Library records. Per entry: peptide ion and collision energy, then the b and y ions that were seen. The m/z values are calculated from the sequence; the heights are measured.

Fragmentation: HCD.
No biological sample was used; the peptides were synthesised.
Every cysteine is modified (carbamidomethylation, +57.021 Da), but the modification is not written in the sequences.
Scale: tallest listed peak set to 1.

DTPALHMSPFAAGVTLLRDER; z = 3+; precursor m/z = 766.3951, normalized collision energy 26
175.119	0.11 y1
304.162	0.63 y2
385.172	0.21 b4
498.256	0.05 b5
635.315	0.11 b6
722.899	0.21 y13++
831.935	0.63 y15++
900.465	1.00 y16++
957.007	0.16 y17++
992.525	0.11 y18++
997.512	0.47 b19++
1041.052	0.21 y19++

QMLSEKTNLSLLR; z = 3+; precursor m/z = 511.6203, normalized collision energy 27
175.119	0.07 y1
244.663	0.02 y4++
260.106	0.08 b2
288.203	0.10 y2
301.205	0.02 y5++
373.190	0.04 b3
401.287	0.19 y3
408.751	0.02 y7++
472.798	0.21 y8++
488.319	0.68 y4
537.319	0.17 y9++
580.835	1.00 y10++
601.403	0.21 y5
637.377	0.82 y11++
702.898	0.13 y12++
715.446	0.18 y6
816.494	0.21 y7
944.589	0.03 y8

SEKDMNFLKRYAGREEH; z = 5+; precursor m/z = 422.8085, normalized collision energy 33
156.077	1.00 y1
217.082	0.14 b2
230.606	0.03 b4++
285.119	0.05 y2
339.834	0.04 y8+++
345.177	0.04 b3
349.664	0.03 y6++
382.532	0.30 y9+++
414.162	0.02 y3
420.227	0.54 y10+++
431.196	0.05 y7++
460.204	0.36 b4
469.249	0.52 y11+++
507.264	0.12 y12+++
509.247	0.11 y8++
550.944	0.06 y13+++
566.291	0.05 b14+++
573.294	0.40 y9++
589.286	0.16 y14+++
591.244	0.08 b5
609.305	0.03 b15+++
627.284	0.09 y5
629.836	0.50 y10++
698.322	0.05 y6
703.370	0.30 y11++
705.287	0.05 b6
760.392	0.28 y12++
861.385	0.07 y7

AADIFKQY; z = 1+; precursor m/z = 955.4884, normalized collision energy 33
143.081	0.06 b2
182.081	0.02 y1
258.108	1.00 b3
310.140	0.16 y2
371.193	0.49 b4
438.235	0.31 y3
518.261	0.20 b5
585.303	0.13 y4
646.356	0.04 b6
774.414	0.32 b7

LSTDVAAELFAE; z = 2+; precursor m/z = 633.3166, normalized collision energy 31
148.060	0.89 y1
201.123	0.51 b2
219.098	1.00 y2
366.166	0.20 y3
417.198	0.11 b4
479.250	0.06 y4
516.266	0.08 b5
587.304	0.07 b6
658.341	0.06 b7
679.330	0.04 y6
787.383	0.42 b8
900.467	0.24 b9
1047.536	0.05 b10

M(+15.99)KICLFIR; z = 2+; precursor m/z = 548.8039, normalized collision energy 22
175.119	0.18 y1
276.138	0.55 b2
288.203	0.07 y2
389.222	0.47 b3
435.271	0.14 y3
475.286	0.09 y7++
662.336	0.08 b5
708.386	0.77 y5
809.405	0.07 b6
821.470	1.00 y6
922.489	0.11 b7
949.565	0.04 y7

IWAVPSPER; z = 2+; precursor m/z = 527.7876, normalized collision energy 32
175.119	0.06 y1
293.153	0.02 y5++
300.171	0.38 b2
371.208	0.40 b3
401.214	0.03 y3
470.276	0.02 b4
488.246	0.02 y4
585.299	1.00 y5
684.367	0.18 y6
755.405	0.81 y7
941.484	0.07 y8

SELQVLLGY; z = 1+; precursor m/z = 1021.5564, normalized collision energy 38
182.081	0.04 y1
217.082	1.00 b2
239.103	0.06 y2
330.166	0.70 b3
352.187	0.03 y3
458.225	0.48 b4
557.293	0.23 b5
670.377	0.02 b6

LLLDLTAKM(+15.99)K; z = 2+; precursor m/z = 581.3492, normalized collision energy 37
147.113	0.07 y1
227.175	1.00 b2
294.148	0.27 y2
340.259	0.03 b3
354.210	0.08 y6++
411.723	0.07 y7++
422.243	0.19 y3
455.286	0.10 b4
468.265	0.19 y8++
493.280	0.19 y4
508.296	0.04 b9++
524.807	0.05 y9++
594.328	0.31 y5
707.412	0.28 y6
822.439	0.38 y7
935.523	0.35 y8
1048.607	0.04 y9

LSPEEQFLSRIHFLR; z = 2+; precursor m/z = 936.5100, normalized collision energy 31
175.119	1.00 y1
572.330	0.29 y4
658.883	0.71 y10++
685.414	0.14 y5
723.404	0.43 y11++
836.452	0.57 y13++
1697.901	0.14 b14

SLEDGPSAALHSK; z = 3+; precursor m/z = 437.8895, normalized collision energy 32
147.113	0.24 y1
201.123	0.73 b2
234.145	0.64 y2
278.166	0.08 y5++
313.685	0.07 y6++
371.204	1.00 y3
405.727	0.69 y8++
434.238	0.32 y9++
484.288	0.48 y4
502.214	0.08 b5
555.325	0.91 y5
626.362	0.76 y6
713.394	0.91 y7
810.447	0.25 y8
867.468	0.28 y9
982.495	0.10 y10